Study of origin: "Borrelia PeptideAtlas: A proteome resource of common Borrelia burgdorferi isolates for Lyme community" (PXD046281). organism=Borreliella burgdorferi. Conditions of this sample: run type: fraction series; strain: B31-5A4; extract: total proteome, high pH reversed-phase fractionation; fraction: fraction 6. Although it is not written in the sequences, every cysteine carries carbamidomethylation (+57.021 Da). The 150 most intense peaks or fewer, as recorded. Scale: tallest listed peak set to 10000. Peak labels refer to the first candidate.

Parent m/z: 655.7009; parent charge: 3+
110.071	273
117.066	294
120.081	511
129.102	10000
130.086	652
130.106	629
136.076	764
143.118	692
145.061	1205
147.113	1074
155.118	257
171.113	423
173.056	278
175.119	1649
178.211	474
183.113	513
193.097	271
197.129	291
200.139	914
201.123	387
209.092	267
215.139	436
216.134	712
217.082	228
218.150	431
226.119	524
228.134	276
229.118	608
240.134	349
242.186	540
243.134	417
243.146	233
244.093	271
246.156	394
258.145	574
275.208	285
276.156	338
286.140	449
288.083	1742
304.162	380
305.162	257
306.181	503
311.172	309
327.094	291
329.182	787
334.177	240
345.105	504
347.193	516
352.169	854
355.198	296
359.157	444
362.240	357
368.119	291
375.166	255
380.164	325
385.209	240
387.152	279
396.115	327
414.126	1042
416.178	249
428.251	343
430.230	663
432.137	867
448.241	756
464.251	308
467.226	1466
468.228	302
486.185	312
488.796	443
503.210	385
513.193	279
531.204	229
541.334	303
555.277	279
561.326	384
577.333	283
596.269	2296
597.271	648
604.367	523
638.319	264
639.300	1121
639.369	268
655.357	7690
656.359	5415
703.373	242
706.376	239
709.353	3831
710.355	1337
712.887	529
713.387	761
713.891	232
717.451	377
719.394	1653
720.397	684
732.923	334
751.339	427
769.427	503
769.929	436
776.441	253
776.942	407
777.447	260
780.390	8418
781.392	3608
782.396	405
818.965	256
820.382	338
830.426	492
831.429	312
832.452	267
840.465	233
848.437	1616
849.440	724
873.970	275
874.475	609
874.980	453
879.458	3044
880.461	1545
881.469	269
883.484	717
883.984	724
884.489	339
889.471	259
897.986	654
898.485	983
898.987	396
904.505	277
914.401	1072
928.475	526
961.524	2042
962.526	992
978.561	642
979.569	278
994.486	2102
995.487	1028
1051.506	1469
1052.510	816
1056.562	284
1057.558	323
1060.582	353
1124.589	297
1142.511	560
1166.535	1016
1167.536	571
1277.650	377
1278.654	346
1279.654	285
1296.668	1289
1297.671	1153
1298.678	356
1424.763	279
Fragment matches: no ion series assigned
Peptide: not identified
Measured neutral mass: 1964.081 Da